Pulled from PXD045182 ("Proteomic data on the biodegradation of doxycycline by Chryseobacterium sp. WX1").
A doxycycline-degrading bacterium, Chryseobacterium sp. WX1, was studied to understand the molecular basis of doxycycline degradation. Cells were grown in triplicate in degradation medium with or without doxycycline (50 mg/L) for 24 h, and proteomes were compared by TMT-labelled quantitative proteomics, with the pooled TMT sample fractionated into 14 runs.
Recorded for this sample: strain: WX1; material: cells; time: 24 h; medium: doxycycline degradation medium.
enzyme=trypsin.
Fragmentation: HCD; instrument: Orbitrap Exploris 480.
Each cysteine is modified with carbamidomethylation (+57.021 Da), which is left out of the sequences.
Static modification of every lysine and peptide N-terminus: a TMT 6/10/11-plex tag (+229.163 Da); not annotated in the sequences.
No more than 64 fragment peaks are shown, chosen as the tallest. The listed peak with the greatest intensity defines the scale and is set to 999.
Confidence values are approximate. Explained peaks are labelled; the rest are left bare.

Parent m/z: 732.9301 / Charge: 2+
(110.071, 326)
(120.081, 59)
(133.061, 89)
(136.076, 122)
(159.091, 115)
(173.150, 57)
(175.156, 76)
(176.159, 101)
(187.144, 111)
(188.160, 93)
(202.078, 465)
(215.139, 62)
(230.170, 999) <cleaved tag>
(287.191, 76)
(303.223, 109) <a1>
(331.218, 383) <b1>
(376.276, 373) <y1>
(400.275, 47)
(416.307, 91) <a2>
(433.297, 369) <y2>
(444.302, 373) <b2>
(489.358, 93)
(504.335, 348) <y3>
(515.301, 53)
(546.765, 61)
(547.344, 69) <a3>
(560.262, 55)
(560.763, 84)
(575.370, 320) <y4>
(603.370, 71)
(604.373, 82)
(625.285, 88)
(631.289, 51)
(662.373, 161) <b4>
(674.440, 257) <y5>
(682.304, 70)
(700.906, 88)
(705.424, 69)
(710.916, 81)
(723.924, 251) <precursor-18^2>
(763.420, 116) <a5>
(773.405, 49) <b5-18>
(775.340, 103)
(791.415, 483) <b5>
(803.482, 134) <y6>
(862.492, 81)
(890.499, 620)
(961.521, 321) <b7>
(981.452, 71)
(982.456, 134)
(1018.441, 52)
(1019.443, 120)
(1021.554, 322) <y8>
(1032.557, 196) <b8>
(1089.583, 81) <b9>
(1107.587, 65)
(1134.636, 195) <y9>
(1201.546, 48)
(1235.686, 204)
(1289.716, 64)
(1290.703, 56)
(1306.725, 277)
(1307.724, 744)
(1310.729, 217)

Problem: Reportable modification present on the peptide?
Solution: Yes (deamidation on Q5).

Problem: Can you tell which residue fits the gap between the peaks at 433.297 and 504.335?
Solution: Delta = 71.038; match: alanine (A) (residue mass 71.037).

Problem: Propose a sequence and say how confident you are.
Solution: TLMSQ[+0.9840]VAAGK
Match probability: 0.99

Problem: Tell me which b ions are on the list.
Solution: b1, b2, b4, b5, b7, b8 and b9.

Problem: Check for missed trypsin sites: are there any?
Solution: Zero.

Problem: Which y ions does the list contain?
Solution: y1, y2, y3, y4, y5, y6, y8 and y9.